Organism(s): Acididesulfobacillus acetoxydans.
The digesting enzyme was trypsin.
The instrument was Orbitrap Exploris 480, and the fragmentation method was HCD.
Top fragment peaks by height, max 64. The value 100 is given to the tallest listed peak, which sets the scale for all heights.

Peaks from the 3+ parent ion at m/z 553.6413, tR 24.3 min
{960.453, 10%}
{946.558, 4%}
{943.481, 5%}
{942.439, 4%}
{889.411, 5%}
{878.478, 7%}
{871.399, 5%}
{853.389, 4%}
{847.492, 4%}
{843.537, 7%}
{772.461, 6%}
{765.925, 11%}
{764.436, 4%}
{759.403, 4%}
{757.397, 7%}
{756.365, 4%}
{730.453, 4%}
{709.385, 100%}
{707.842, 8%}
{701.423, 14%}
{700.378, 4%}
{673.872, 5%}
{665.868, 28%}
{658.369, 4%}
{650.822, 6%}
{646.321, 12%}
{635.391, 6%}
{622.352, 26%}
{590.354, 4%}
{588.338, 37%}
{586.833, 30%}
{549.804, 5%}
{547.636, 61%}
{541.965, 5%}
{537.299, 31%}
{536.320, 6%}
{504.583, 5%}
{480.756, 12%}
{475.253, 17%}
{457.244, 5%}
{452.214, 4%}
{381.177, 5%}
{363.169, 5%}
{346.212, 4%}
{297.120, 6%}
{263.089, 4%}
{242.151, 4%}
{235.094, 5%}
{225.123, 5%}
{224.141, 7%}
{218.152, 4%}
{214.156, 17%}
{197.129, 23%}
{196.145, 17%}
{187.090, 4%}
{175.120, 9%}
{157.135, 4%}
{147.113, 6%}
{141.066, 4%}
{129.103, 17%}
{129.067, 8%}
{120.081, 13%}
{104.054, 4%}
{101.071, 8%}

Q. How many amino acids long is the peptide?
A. Residues: 14.

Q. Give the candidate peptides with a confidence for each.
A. QLSSAVLWEQSVRR
Conf.: near certain, 99%

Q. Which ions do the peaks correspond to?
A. 101.071 [a1], 175.120 [y1], 214.156 [a2], 224.141 [b2-H2O], 225.123 [b2-NH3], 242.151 [b2], 480.756 [y7^2+], 537.299 [y8^2+], 547.636 [precursor-H2O^3+], 586.833 [y9^2+], 622.352 [y10^2+], 665.868 [y11^2+], 700.378 [y12-H2O^2+], 709.385 [y12^2+], 757.397 [y6-NH3], 765.925 [y13^2+], 943.481 [y7-NH3]
Another precursor seems to contribute: EGQPKDFSAIIEQAK (3+), giving 147.113 [y1], 218.152 [y2], 346.212 [y3], 475.253 [y4], 588.338 [y5], 701.423 [y6], 772.461 [y7], 889.411 [b8], 960.453 [b9]